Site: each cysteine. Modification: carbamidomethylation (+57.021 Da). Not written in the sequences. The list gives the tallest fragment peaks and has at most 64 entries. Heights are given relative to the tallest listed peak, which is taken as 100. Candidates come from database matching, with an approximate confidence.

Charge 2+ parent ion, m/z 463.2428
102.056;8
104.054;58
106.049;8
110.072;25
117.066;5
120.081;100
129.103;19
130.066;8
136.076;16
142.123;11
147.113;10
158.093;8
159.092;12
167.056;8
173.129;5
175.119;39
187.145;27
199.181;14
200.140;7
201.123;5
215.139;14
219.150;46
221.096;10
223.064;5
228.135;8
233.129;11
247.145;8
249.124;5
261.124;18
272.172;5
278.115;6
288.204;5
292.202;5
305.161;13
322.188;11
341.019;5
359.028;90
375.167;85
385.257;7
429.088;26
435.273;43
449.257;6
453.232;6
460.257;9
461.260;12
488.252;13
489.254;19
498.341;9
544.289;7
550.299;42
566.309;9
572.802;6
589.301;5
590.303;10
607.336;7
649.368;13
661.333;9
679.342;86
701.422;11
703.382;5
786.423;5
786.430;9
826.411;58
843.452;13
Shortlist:
1. VFEDLFR (prob. 0.99)
Formula: C44H64N10O12
Precursor error: +0.6 ppm
Bond coverage: 6 of 6
Stretches of unproven order: none
What each peak is: {"102.056": "imm E", "120.081": "imm F", "158.093": "y1-NH3", "175.119": "y1", "219.150": "a2", "247.145": "b2", "305.161": "y2-NH3", "322.188": "y2", "435.273": "y3", "550.299": "y4", "661.333": "y5-H2O", "679.342": "y5", "826.411": "y6"}

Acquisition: The origin of the sample is Trypanosoma brucei. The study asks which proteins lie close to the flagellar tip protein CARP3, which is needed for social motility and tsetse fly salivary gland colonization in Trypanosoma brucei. Enzyme: trypsin. Mass spectrometer used: Q Exactive. Processing: isotope clusters collapsed and converted to charge 1; other peaks left as measured.